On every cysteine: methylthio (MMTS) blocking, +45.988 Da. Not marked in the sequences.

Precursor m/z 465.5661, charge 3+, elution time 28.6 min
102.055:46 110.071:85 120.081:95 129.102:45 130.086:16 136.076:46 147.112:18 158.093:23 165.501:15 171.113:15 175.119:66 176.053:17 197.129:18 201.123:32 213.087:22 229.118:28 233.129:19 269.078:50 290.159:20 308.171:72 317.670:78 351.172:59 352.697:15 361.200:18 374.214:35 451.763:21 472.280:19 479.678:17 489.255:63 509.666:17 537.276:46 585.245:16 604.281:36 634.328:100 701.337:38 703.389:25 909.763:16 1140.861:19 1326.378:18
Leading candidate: AVHIGSEPDQWR, 99%
Modifications: none | Chemical formula: C61H91N19O19 | Monoisotopic mass: 1393.6739 Da | Mass error: +1.9 ppm | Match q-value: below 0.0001 | Organism: Diaphorina citri | Observed mass: 1393.676 Da | Stretches of unproven order: A1-V2, I4-E7
Fragment annotation:
102.055 46 Imm-E
110.071 85 Imm-H
120.081 95 n/a
129.102 45 n/a
130.086 16 n/a
136.076 46 n/a
147.112 18 n/a
158.093 23 y1-NH3
165.501 15 n/a
171.113 15 b2
175.119 66 y1
176.053 17 n/a
197.129 18 n/a
201.123 32 n/a
213.087 22 n/a
229.118 28 n/a
233.129 19 n/a
269.078 50 n/a
290.159 20 b3-H2O
308.171 72 b3
317.670 78 n/a
351.172 59 y5^2+
352.697 15 n/a
361.200 18 y2
374.214 35 n/a
451.763 21 n/a
472.280 19 n/a
479.678 17 n/a
489.255 63 y3
509.666 17 n/a
537.276 46 n/a
585.245 16 n/a
604.281 36 y4
634.328 100 n/a
701.337 38 y5
703.389 25 n/a
909.763 16 n/a
1140.861 19 n/a
1326.378 18 n/a

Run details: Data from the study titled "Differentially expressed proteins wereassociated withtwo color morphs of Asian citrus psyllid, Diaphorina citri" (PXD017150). The sample material stems from Diaphorina citri. Enzyme: trypsin. The experiment used Q Exactive as its mass spectrometer.